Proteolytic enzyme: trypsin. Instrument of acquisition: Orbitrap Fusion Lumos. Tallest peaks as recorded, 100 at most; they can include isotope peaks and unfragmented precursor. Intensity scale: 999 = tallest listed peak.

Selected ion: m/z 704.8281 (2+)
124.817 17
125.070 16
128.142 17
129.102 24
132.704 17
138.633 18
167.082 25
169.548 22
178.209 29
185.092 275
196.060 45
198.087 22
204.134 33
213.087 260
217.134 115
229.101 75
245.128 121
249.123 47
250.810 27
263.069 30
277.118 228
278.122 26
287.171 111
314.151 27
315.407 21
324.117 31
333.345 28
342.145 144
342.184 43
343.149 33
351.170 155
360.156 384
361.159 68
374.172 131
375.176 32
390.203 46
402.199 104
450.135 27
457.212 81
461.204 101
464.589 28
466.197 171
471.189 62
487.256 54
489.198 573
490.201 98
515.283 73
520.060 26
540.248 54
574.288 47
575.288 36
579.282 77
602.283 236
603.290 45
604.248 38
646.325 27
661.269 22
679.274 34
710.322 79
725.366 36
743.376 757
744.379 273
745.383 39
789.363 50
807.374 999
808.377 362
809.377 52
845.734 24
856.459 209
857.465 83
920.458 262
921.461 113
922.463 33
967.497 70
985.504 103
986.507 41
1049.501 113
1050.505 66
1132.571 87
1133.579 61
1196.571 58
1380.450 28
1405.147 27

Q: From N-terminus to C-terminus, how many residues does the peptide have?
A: Residues: 12.

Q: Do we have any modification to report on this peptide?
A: Yes. Modification(s): oxidation on M10.

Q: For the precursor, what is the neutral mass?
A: Result 1407.642 Da; calc: (m/z − 1.00728) × 2.

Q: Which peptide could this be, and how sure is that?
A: DPFELPMIDM(+15.99)GK (near certain)

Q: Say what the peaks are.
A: y1-H2O at 129.10; a2 at 185.09; y2 at 204.13; b2 at 213.09; int PF-CO at 217.13; int PM at 229.10; int PF at 245.13; int FE-CO at 249.12; int DM(+15.99) at 263.07; int FE at 277.12; int FE iso1 at 278.12; y3-CH4SO at 287.17; b3-H2O at 342.15; int LPM at 342.18; b3-H2O iso1 at 343.15; y3 at 351.17; b3 at 360.16; b3 iso1 at 361.16; int PFE at 374.17; int PFE iso1 at 375.18; int FEL at 390.20; y4-CH4SO at 402.20; int PMID at 457.21; a4 at 461.20; y4 at 466.20; b4-H2O at 471.19; int PFEL at 487.26; b4 at 489.20; b4 iso1 at 490.20; y5-CH4SO at 515.28; a5 at 574.29; a5 iso1 at 575.29; y5 at 579.28; b5 at 602.28; b5 iso1 at 603.29; int PMIDM(+15.99) at 604.25; y6-CH4SO at 646.33; int PMIDM(+15.99)G at 661.27; y6 at 710.32; y7-CH4SO at 743.38; y7-CH4SO iso1 at 744.38; y7-CH4SO iso2 at 745.38; y7-H2O at 789.36; y7 at 807.37; y7 iso1 at 808.38; y7 iso2 at 809.38; y8-CH4SO at 856.46; y8-CH4SO iso1 at 857.47; y8 at 920.46; y8 iso1 at 921.46; y8 iso2 at 922.46; y9-CH4SO at 985.50; y9-CH4SO iso1 at 986.51; y9 at 1049.50; y9 iso1 at 1050.51; y10-CH4SO at 1132.57; y10-CH4SO iso1 at 1133.58; y10 at 1196.57

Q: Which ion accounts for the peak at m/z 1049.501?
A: What appears at m/z 1049.501 is y9, namely the last 9 residues (ELPMIDMGK), charge 1+.